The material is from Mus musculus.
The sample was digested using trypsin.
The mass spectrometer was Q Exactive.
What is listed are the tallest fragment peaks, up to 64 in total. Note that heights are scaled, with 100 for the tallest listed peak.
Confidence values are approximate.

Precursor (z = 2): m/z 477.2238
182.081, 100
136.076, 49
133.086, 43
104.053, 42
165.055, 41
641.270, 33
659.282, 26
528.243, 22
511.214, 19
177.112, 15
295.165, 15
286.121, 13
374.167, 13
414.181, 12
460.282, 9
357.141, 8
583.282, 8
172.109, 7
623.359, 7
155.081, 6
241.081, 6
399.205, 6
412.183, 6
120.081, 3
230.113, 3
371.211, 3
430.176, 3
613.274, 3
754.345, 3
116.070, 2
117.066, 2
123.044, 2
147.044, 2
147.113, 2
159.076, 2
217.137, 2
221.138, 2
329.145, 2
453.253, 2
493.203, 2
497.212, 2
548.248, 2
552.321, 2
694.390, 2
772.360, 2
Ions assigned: 182.081 y1; 136.076 imm. Y; 104.053 imm. M; 641.270 b7-H2O; 659.282 b7; 528.243 b6; 511.214 b6-NH3; 295.165 y2; 286.121 PGM internal; 374.167 b4; 357.141 b4-NH3; 155.081 PG internal; 399.205 PGMI internal; 230.113 b2; 159.076 TG internal; 772.360 b8
ID: QTGSPGMIY
Probability: 99%
Mods: none; Calculated monoisotopic mass: 952.4324 Da; Explained intensity: 65%; Cleavages seen: 5 of 8; Source protein: Voltage-gated potassium channel subunit beta-2 (Kcnab2, P62482); Position in protein: 17-25; Measured neutral mass: 952.433 Da; Termini: one end was not made by the enzyme; Order taken from the database: Q1-T2, G3-S4, P5-G6